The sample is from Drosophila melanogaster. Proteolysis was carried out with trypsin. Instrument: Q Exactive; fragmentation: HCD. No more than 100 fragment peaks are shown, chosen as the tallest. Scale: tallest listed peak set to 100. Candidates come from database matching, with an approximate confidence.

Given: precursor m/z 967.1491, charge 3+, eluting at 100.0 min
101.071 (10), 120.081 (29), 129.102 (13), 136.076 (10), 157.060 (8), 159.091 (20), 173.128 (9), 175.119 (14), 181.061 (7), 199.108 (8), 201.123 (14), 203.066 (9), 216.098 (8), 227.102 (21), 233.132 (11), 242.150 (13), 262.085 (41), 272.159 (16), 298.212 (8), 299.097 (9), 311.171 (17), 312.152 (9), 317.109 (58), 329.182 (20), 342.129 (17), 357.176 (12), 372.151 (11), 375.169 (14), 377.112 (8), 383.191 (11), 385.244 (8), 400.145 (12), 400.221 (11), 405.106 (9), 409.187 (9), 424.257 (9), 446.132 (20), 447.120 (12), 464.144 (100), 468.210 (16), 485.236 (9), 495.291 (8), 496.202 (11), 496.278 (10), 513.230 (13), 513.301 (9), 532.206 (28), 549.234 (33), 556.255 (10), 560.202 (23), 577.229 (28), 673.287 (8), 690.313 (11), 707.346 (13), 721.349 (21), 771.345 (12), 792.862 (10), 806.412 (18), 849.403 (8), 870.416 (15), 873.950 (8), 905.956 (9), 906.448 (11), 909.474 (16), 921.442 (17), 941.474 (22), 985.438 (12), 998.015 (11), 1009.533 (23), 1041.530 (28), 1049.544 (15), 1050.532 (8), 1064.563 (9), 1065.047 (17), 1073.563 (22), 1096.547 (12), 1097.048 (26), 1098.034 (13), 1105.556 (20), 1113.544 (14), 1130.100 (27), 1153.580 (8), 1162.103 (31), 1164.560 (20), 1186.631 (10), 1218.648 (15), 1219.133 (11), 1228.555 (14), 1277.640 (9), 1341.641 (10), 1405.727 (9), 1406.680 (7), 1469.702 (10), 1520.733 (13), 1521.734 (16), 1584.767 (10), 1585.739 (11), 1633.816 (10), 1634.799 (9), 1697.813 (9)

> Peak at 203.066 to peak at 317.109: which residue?
For a gap of 114.043, the match is asparagine (N), with residue mass 114.043.

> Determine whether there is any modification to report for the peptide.
Yes, this peptide carries oxidation on M4 and oxidation on M24.

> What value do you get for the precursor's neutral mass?
2898.425 Da; that is (m/z − 1.00728) times 3.

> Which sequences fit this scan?
* SDNM[+15.9949]IIQSIALLDQLDKDVNTFSM[+15.9949]R, probability 99%

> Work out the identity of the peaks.
101.071	immonium Q
120.081	immonium F
173.128	int(SI-CO)
175.119	y1
201.123	int(SI)
203.066	b2
216.098	int(QS)
242.150	int(IQ)
262.085	int(NM[+15.9949])
272.159	int(SIA)
298.212	int(IAL)
299.097	b3-H2O
311.171	int(IQS-H2O)
317.109	b3
329.182	int(IQS)
357.176	int(LDQ)
375.169	int(NM[+15.9949]I)
377.112	int(DNM[+15.9949])
385.244	int(SIAL)
400.145	b4-CH4SO
400.221	int(QSIA)
409.187	y3
446.132	b4-H2O
447.120	b4-NH3
464.144	b4
513.230	b5-CH4SO
549.234	a5
556.255	y4
560.202	b5-NH3
577.229	b5
673.287	b6-NH3
690.313	b6
707.346	y6-CH4SO
771.345	y6
792.862	y13 2+
806.412	y7-CH4SO
849.403	y14 2+
870.416	y7
873.950	y15-CH4SO 2+
905.956	y15 2+
909.474	y16-CH4SO 2+
921.442	y8-CH4SO
941.474	y16 2+
985.438	y8
998.015	y17 2+
1009.533	y18-CH4SO 2+
1041.530	y18 2+
1049.544	y9-CH4SO
1065.047	b19 2+
1073.563	y19-CH4SO 2+
1096.547	y19-H2O 2+
1097.048	y19-NH3 2+
1105.556	y19 2+
1113.544	y9
1130.100	y20-CH4SO 2+
1153.580	y20-NH3 2+
1162.103	y20 2+
1164.560	y10-CH4SO
1218.648	y21 2+
1228.555	y10
1277.640	y11-CH4SO
1341.641	y11
1406.680	y24 2+
1469.702	y12
1520.733	y13-CH4SO
1521.734	y13-CH4SO isotope
1633.816	y14-CH4SO
1697.813	y14

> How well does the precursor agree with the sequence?
From the calculated m/z, 967.1440, an error of +5.2 ppm follows.

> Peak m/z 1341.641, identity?
The peak at m/z 1341.641 is the ion y11, which here means the last 11 residues (LDKDVNTFSMR), charge 1+.

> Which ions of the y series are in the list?
y1, y3, y4, y6, y7, y8, y9, y10, y11, y12, y13, y14, y15, y16, y17, y18, y19, y20, y21 and y24.